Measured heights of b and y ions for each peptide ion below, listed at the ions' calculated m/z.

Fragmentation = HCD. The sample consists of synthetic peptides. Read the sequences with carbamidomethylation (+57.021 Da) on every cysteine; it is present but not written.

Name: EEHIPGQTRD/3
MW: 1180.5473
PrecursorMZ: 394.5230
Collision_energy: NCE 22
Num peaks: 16
134.045 2 y1
196.100 3 y3++
260.130 7 y4++
290.146 7 y2
303.648 1 b5++
337.167 53 y6++
391.194 100 y3
393.709 2 y7++
396.151 35 b3
462.238 3 y8++
509.235 27 b4
519.252 49 y4
526.760 2 y9++
576.274 31 y5
663.310 7 b6
673.326 15 y6

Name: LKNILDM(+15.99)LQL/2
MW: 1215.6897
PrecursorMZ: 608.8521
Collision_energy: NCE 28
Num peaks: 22
132.102 29 y1
242.186 39 b2
260.160 62 y2
349.216 4 b6++
356.229 38 b3
373.245 22 y3
422.733 47 b7++
469.313 69 b4
479.276 25 b8++
520.280 11 y4
543.305 38 b9++
552.310 2 y9++
582.397 86 b5
635.307 17 y5
697.424 37 b6
748.391 13 y6
844.460 100 b7
861.475 3 y7
957.544 86 b8
975.518 7 y8
1085.602 29 b9
1103.613 8 y9

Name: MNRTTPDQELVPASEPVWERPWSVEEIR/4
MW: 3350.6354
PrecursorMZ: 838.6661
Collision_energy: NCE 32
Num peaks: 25
175.119 5 y1
472.716 6 b8++
537.238 16 b9++
586.315 5 y9++
593.780 7 b10++
604.287 8 b5
643.314 1 b11++
689.681 6 y17+++
743.875 4 y11++
793.410 1 y12++
816.367 7 b7
841.936 33 y13++
906.457 4 y14++
944.425 4 b8
949.973 13 y15++
950.475 14 y24+++
985.492 8 y16++
1026.496 2 b18++
1034.018 100 y17++
1073.468 20 b9
1083.553 6 y18++
1140.095 1 y19++
1171.622 5 y9
1186.552 11 b10
1285.620 12 b11

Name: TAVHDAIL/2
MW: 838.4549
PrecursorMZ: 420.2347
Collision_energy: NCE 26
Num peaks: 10
132.102 63 y1
173.092 6 b2
245.186 4 y2
262.627 3 b5++
298.145 9 b6++
409.219 7 b4
524.246 13 b5
595.283 100 b6
667.377 4 y6
708.367 47 b7